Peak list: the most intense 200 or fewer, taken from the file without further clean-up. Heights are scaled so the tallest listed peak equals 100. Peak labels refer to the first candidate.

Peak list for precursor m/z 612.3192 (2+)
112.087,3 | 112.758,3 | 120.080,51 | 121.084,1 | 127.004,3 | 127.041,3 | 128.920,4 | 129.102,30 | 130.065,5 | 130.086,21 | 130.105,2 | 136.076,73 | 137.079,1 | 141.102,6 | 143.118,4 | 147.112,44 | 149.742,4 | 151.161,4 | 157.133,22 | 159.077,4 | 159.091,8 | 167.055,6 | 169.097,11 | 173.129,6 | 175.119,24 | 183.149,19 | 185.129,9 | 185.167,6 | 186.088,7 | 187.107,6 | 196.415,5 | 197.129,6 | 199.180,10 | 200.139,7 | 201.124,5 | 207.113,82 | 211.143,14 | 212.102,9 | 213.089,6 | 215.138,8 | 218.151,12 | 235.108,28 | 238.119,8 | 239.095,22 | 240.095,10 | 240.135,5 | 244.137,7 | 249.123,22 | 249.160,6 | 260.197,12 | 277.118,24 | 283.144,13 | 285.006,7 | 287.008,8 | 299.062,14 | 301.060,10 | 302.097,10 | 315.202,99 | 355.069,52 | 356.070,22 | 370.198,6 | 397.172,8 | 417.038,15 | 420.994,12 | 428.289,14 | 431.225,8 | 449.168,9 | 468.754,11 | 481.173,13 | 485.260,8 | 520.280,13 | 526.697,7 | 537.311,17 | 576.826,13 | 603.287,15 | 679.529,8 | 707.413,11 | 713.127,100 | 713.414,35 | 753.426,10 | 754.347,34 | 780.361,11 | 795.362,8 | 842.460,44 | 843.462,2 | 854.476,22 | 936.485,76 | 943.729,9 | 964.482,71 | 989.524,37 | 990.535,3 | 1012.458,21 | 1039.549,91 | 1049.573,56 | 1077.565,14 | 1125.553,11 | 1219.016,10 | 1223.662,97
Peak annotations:
y_1: 147.112
y_2: 218.151
y_3: 315.202
y_4: 428.289
y_7: 713.414
y_8: 842.460
y_9: 989.524
b_2: 235.108
y_1-H2O: 129.102
y_1-NH3: 130.086
y_2-H2O: 200.139
y_2-NH3: 201.124
a_2: 207.113
internal EGD: 302.097
internal FEGD: 449.168
immonium F: 120.080
immonium Y: 136.076
immonium F iso1: 121.084
y_1-H2O iso1: 130.105
immonium Y iso1: 137.079
y_8 iso1: 843.462
y_9 iso1: 990.535
Best match: AYFEGDLLPAK
Reliability: 0.99
Modifications: none; Calculated monoisotopic mass: 1222.6234 Da; Mass error: +0.4 ppm; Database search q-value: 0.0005; Observed mass: 1222.624 Da; Residues the ladder does not order: A1-Y2, G5-L7

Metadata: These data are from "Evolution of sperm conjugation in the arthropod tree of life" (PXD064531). Enzymatic digestion was performed using trypsin. Acquisition was done on Orbitrap Fusion Lumos.